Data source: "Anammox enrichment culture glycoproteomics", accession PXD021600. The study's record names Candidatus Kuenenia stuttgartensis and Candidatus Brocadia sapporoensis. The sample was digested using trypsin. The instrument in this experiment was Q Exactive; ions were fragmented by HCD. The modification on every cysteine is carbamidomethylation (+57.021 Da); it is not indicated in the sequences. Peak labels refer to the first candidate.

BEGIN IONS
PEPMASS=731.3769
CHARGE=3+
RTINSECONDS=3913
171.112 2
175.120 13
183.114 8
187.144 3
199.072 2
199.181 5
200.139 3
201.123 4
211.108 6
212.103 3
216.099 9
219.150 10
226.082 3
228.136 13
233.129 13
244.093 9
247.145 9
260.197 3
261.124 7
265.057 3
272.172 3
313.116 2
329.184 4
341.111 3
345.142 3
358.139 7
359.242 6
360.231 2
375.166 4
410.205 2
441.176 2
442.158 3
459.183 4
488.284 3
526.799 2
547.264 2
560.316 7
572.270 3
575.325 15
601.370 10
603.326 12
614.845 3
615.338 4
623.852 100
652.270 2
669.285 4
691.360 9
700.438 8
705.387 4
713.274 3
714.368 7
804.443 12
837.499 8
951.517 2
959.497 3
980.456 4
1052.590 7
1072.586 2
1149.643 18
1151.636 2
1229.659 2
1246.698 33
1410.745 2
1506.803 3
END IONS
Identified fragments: y1 (175.12); a2 (200.14); b2-NH3 (211.11); internal-NP (212.10); internal-NT (216.10); internal-NE-H2O (226.08); b2 (228.14); internal-PY-CO (233.13); internal-NE (244.09); internal-PY (261.12); b3 (329.18); internal-TNE (345.14); internal-NEN (358.14); y3 (359.24); internal-NPY (375.17); internal-PPSQ (410.21); internal-NTNE (459.18); y4 (488.28); y9^2 (526.80); internal-PPSQH (547.26); b5 (572.27); y10^2 (575.33); y5 (601.37); y11-H2O^2 (614.85); y11-NH3^2 (615.34); y11^2 (623.85); b6-NH3 (669.29); y6 (700.44); y12^2 (705.39); y7 (837.50); y9 (1052.59); y10 (1149.64); y11-NH3 (1229.66); y11 (1246.70); y13 (1506.80)
Candidates, best first: {"LNTNENPYPPSQHVLEAIR": "99%"}
Molecular formula: C96H150N28O31
Monoisotopic mass: 2191.1022 Da
Matched intensity: 72%
Bond coverage: 14 of 18
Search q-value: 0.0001
Protein's organism: Kuenenia stuttgartiensis